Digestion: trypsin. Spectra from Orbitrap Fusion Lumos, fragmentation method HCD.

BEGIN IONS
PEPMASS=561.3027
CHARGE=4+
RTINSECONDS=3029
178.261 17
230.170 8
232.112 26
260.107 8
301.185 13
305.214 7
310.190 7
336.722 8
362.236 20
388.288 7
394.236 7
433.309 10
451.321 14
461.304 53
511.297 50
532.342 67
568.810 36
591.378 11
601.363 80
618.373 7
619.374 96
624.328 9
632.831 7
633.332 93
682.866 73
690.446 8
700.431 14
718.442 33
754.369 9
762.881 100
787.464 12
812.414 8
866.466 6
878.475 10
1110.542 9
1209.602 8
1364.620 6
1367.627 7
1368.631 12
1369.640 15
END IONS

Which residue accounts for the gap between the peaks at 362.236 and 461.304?
The gap amounts to 99.068; the matching residue is valine (V) at residue mass 99.068.

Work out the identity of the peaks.
451.321 y_1 | 511.297 y_5^2 | 568.810 y_6^2 | 633.332 y_7^2 | 682.866 y_8^2 | 762.881 y_9^2 | 812.414 y_10^2 | 362.236 b_1 | 461.304 b_2 | 532.342 b_3 | 619.374 b_4 | 718.442 b_5 | 878.475 b_6 | 624.328 y_7-H2O^2 | 754.369 y_9-NH3^2 | 601.363 b_4-H2O | 700.431 b_5-H2O | 433.309 a_2 | 591.378 a_4 | 690.446 a_5 | 232.112 int. VC(+57.02)-CO | 260.107 int. VC(+57.02) | 305.214 intact tag

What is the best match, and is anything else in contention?
- (+304.21)-GVASVC(+57.02)VEDWNNRK(+304.21) (confidence 99%)

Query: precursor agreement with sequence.
Using the theoretical m/z of 561.3028, one obtains an error of -0.2 ppm.

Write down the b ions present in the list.
b1, b2, b3, b4, b5 and b6.

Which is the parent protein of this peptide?
Immunoglobulin heavy constant mu (Ighm, P01872), residues 287 to 300.

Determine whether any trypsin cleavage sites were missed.
Yes: after R13 (1 in all).